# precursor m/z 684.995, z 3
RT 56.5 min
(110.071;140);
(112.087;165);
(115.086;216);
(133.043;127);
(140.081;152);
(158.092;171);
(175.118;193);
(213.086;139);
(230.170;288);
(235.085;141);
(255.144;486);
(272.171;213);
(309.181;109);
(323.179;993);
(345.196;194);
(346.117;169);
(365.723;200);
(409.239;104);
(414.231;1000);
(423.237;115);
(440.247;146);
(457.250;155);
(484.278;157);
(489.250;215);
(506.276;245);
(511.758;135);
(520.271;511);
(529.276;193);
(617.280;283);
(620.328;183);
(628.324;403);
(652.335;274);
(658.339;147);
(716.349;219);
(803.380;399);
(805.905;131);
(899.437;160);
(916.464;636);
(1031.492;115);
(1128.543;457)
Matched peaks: {"imm R-NH3": 112.087, "imm C(cam)": 133.043, "y1-NH3": 158.092, "y1": 175.118, "int PD": 213.086, "whole tag": 230.170, "y2-NH3": 255.144, "y2": 272.171, "b4(2+)": 323.179, "b1": 345.196, "int C(+57.02)GQ": 346.117, "b6-H3PO4(2+)": 414.231, "y4": 457.250, "b3": 489.250, "b8-H3PO4(2+)": 520.271, "y5": 617.280, "b10-H3PO4(2+)": 620.328, "b4-NH3": 628.324, "precursor-H3PO4(3+)": 652.335, "y6": 716.349, "y7": 803.380, "y15-H3PO4(2+)": 805.905, "y8-NH3": 899.437, "y8": 916.464, "y9": 1031.492, "y10": 1128.543}
Hits:
  (+229.16)-DSGRLS(+79.97)PDLSVC(+57.02)GQPR [firm]
Modifications: a TMT 6/10/11-plex tag on the N-terminus, phosphorylation on S6 and carbamidomethylation on C12; Formula: C78[13C]4H139N25[15N]O31PS; Calculated monoisotopic mass: 2051.9662 Da; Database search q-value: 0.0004; Species: Homo sapiens; Measured neutral mass: 2051.963 Da; Order not fixed by the main ion series: S2-G3, L5-S6, G13-Q14

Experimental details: This one is from Homo sapiens. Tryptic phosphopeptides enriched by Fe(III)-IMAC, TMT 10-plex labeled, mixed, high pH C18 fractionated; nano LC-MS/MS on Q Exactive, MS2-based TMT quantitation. Conditions of this sample: material: biliary tract cancer cells; strain: KKU-055; time: 30 min; extract: Fe(III)-IMAC phosphopeptide enrichment. Protease: trypsin. Tandem mass spectra were obtained on Q Exactive.